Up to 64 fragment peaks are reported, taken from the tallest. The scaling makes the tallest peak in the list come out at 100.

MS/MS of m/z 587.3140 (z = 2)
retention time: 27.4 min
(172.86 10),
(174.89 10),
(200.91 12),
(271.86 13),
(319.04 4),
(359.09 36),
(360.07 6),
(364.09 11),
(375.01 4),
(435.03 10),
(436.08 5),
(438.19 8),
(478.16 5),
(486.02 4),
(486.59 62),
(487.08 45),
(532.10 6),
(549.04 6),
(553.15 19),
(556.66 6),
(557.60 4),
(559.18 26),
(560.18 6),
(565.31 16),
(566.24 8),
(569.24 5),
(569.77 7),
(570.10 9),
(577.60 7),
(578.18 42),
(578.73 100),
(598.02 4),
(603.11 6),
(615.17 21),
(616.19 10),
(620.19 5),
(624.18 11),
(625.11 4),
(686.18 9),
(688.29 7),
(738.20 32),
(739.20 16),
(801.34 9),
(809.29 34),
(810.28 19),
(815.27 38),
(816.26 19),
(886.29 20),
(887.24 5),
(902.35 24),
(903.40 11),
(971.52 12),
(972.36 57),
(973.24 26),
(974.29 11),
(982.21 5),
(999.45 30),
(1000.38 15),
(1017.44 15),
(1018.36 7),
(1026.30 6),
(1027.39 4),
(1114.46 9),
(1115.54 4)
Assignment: RDTIEAEALR [confident]
Formula: C48H84N16O18
Monoisotopic mass: 1172.6149 Da
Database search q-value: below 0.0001
Neutral mass: 1172.613 Da
Order taken from the database: none
Annotation: y1+ at 174.89, y3+ at 359.09, y3+ isotope at 360.07, b4+ at 486.02, y5+ at 559.18, y5+ isotope at 560.18, precursor-H2O++ at 578.73, b5+ at 615.17, b5+ isotope at 616.19, b6+ at 686.18, y6+ at 688.29, y7+ at 801.34, b7+ at 815.27, b7+ isotope at 816.26, b8+ at 886.29, b8+ isotope at 887.24, y8+ at 902.35, y8+ isotope at 903.40, b9+ at 999.45, y9+ at 1017.44, y9+ isotope at 1018.36

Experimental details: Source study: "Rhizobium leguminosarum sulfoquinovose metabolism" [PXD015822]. Sample: Rhizobium cf. leguminosarum. Proteins were proteolysed with trypsin. Instrument = LTQ Orbitrap Elite; fragmentation = CID. Fragment tolerance: 0.5 m/z.